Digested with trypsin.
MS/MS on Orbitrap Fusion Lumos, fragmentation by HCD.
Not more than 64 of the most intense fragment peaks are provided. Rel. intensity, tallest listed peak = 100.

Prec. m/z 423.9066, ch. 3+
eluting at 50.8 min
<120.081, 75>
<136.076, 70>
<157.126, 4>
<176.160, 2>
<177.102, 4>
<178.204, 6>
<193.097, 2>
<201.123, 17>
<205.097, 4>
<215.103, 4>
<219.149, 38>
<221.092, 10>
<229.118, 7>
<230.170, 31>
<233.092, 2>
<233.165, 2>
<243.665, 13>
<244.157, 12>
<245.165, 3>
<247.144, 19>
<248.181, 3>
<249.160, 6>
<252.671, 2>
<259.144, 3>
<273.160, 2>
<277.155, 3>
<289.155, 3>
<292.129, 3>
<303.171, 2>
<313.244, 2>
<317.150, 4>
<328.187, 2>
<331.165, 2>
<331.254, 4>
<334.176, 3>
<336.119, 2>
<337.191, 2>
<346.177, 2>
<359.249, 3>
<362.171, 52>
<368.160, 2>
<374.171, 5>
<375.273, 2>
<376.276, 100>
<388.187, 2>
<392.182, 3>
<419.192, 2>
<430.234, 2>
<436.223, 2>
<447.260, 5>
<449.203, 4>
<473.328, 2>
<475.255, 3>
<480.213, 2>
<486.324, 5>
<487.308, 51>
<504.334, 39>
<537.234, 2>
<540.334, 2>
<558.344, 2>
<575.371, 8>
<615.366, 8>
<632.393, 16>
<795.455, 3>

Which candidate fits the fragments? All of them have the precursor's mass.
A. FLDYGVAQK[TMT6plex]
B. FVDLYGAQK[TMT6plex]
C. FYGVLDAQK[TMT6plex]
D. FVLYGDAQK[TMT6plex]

Final answer: B, FVDLYGAQK[TMT6plex].

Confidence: very high
Assignments:
376.28,y1
504.33,y2
252.67,y2(2+)
575.37,y3
632.39,y4
795.46,y5
247.14,b2
362.17,b3
475.26,b4
359.25,y1-NH3
486.32,y2-H2O
487.31,y2-NH3
244.16,y2-NH3(2+)
558.34,y3-NH3
615.37,y4-NH3
219.15,a2
334.18,a3
447.26,a4
193.10,internal YG-CO
201.12,internal DL-CO
215.10,internal VD
221.09,internal YG
229.12,internal DL
249.16,internal LY-CO
277.16,internal LY
292.13,internal YGA
328.19,internal VDL
392.18,internal DLY
449.20,internal DLYG
120.08,immonium F
136.08,immonium Y
230.17,tag ion